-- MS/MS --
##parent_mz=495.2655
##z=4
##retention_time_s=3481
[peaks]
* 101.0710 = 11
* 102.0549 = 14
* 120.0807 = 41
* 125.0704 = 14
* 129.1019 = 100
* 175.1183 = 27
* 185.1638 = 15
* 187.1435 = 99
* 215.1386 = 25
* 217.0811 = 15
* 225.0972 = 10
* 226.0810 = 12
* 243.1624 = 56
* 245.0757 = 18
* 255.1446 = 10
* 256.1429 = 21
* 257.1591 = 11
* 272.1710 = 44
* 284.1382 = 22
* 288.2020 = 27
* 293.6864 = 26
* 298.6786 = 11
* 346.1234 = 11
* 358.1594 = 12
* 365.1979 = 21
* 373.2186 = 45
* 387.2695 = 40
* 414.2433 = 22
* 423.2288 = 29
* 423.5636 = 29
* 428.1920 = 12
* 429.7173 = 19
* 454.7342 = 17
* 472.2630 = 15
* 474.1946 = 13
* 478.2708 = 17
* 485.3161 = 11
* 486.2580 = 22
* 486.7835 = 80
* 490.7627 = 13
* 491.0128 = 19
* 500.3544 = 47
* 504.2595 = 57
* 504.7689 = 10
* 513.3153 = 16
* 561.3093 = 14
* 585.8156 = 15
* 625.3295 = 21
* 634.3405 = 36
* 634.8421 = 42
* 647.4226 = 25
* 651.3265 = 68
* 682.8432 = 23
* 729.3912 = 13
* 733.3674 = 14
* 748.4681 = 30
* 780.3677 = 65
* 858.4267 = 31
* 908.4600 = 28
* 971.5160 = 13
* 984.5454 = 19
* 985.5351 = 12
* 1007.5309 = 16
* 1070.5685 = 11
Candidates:
* RKEVTDEIVKEFMTPR (prob. 0.99)
Chemical formula: C86H144N24O27S
Monoisotopic mass: 1977.0353 Da
Error: -1.2 ppm
Share of listed intensity explained: 46%
Bond coverage: 13 of 15
Protein: Tryptophan--tRNA ligase, cytoplasmic (WARS1, P23381)
Position in protein: 449-464
Organism: Homo sapiens
Precursor neutral mass: 1977.033 Da
Order not shown by the fragments: R1-E3
Fragment assignments:
y5	651.3265
y6	780.3677
y4	504.2595
y3	373.2186
y2	272.1710
immonium F	120.0807
b7	858.4267
y7	908.4600
y1	175.1183
y11++	682.8432
b3	414.2433
b8++	486.2580
b6++	365.1979
y10++	625.3295
parent-NH3++++	491.0128
b7++	429.7173
internal DE	245.0757
y7++	454.7342
b4	513.3153
y8	1007.5309
internal TD	217.0811
y12++	733.3674
immonium E	102.0549
b8	971.5160
parent-H2O++++	490.7627
b6	729.3912
internal DEI	358.1594
internal TDE	346.1234
b5-H2O++	298.6786
b9	1070.5685
a4	485.3161
b4++	257.1591
y2-NH3	255.1446

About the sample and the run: Organism: Homo sapiens. Experimental condition: extract: whole proteome; method: triplex SILAC (light/medium/heavy), basic reversed-phase fractionation, Q Exactive; silac mix: light lenalidomide 1 uM, medium lenalidomide 10 uM, heavy DMSO; fraction: 12. The protease here was trypsin. MS/MS fragmentation: HCD.